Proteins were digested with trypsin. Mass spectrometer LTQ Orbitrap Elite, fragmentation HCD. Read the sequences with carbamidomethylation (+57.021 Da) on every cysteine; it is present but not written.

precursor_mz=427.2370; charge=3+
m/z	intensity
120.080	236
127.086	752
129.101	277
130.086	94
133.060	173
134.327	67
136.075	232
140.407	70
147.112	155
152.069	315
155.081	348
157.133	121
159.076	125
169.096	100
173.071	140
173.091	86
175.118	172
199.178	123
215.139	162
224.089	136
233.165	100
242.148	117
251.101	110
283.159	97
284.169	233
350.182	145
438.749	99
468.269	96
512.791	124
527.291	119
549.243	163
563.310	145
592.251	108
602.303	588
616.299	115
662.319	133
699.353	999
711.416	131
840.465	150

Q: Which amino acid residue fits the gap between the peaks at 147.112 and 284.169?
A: For a gap of 137.057, the match is histidine (H), with residue mass 137.059.

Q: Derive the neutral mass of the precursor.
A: With 1.00728 as the proton mass, (m/z − 1.00728) × 3 = 1278.689 Da.

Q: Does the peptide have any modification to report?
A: No reportable modification.

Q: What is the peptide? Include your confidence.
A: GPTAIEAIKDHK - near certain

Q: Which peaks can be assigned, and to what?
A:
- y1, 147.112
- y2, 284.169
- y4, 527.291
- y6, 711.416
- y7, 840.465
- y9 2+, 512.791
- y10 2+, 563.310
- b2, 155.081
- y1-H2O, 129.101
- y1-NH3, 130.086
- y8-H2O 2+, 468.269
- a2, 127.086

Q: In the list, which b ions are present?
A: b2.